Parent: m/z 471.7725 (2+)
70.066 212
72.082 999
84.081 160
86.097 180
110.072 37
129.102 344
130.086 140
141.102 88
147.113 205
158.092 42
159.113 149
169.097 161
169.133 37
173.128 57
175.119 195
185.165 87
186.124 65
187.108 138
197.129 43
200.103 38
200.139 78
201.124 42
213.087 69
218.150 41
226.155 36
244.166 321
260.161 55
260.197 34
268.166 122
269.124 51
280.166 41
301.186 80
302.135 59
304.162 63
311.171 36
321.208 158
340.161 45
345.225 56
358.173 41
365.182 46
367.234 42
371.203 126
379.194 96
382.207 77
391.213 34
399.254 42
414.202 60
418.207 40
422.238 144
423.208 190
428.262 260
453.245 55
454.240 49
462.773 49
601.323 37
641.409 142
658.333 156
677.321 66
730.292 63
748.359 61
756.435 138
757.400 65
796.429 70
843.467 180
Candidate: VSDVRPAAK (confident, 99%)
Cleavages seen: 5 of 8
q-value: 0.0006
Neutral mass: 941.530 Da
Cleavage: one end was not made by the enzyme
Ions assigned: 147.113 y1, 218.150 y2, 641.409 y6, 321.208 y6²⁺, 756.435 y7, 843.467 y8, 422.238 y8²⁺, 187.108 b2, 302.135 b3, 796.429 b8, 129.102 y1-H2O, 130.086 y1-NH3, 200.139 y2-H2O, 201.124 y2-NH3, 169.097 b2-H2O, 159.113 a2, 371.203 internal DVR, 70.066 Imm-P, 72.082 Imm-V, 84.081 Imm-K-NH3

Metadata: Proteolysis was carried out with trypsin. Note that the data were acquired on Q Exactive with HCD fragmentation.